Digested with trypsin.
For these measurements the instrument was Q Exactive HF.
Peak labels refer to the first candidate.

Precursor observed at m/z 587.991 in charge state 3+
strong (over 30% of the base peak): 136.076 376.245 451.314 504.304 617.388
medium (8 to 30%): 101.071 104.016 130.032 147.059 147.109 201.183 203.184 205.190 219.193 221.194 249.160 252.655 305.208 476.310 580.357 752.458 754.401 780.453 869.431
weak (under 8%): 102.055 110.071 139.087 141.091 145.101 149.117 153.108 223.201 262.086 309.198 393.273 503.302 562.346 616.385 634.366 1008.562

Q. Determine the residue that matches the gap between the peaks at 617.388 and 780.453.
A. The two peaks differ by 163.065; this matches tyrosine (Y), residue mass 163.063.

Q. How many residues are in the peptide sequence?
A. The peptide is 9 residues long.

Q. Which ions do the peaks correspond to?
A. 451.314 is y1, 580.357 is y2, 754.401 is y3, 869.431 is y4, 376.245 is b1, 504.304 is b2, 617.388 is b3, 780.453 is b4, 1008.562 is b6, 562.346 is y2-H2O, 476.310 is a2, 752.458 is a4, 101.071 is imm(Q), 102.055 is imm(E), 136.076 is imm(Y), 305.208 is intact tag

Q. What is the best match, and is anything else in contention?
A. [+304.2054]-AQLYIDC[+71.0371]EK[+304.2054]
Posterior probability: 0.90
Alternative assignments: none close

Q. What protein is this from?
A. Thrombospondin-1 (THBS1, A0A452F1G2), residues 212 to 220.

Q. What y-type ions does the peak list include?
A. y1, y2, y3 and y4.

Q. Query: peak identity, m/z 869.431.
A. For m/z 869.431, the assignment is y4: the last 4 residues (DCEK), charge 1+.